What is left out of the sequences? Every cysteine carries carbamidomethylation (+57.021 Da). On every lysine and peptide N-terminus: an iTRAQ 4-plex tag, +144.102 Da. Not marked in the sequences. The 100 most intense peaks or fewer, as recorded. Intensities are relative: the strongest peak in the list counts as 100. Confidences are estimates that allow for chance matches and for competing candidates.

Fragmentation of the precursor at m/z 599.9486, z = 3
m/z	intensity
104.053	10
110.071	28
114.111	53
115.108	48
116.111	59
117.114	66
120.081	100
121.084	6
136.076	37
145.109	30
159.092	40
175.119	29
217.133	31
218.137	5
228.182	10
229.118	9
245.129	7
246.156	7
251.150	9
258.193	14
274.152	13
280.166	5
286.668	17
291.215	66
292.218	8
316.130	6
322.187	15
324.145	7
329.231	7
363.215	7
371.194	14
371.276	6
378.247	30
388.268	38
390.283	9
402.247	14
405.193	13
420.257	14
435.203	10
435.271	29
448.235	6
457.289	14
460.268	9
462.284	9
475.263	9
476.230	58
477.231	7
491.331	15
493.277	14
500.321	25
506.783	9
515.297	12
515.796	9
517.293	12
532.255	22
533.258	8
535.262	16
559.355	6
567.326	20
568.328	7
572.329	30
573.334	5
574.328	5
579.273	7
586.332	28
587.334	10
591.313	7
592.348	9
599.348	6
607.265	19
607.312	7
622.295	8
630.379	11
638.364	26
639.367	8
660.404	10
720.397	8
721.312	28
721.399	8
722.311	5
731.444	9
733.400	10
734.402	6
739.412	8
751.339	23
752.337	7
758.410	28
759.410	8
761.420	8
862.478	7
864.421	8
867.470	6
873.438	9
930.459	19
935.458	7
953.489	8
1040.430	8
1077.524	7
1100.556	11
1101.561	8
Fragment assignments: 175.119 = y1 +R, 322.187 = y2 +F, 435.271 = y3 +L, 572.329 = y4 +H, 286.668 = y4^2+, 758.410 = y5 +W, 873.438 = y6 +D, 930.459 = y7 +G, 1077.524 = y8 +F, 274.152 = b1 +E, 405.193 = b2 +M, 476.230 = b3 +A, 607.265 = b4 +M, 721.312 = b5 +N, 1040.430 = b8 +FGD, 371.194 = y5-NH3^2+, 246.156 = a1, 448.235 = a3, 579.273 = a4, 104.053 = M immonium, 110.071 = H immonium, 120.081 = F immonium, 159.092 = W immonium, 145.109 = intact tag, 114.111 = reporter, 115.108 = reporter, 116.111 = reporter, 117.114 = reporter, 121.084 = F immonium isotope, 477.231 = b3 isotope, 573.334 = y4 isotope, 722.311 = b5 isotope, 759.410 = y5 isotope
Ranked matches:
  EMAMNFGDWHLFR, near certain, 99%
Mods: only the fixed ones
Elemental formula: C79[13C]3H116N21[15N]O20S2
Calculated mass: 1796.8249 Da
Share of listed intensity explained: 49%
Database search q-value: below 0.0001
Order taken from the database: none

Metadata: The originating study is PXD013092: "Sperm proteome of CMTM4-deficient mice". The analysed material came from Mus musculus. Sample conditions: material: sperm; itraq mix: Cmtm4 knockout and wild type. For digestion, trypsin was used. Source instrument: Q Exactive.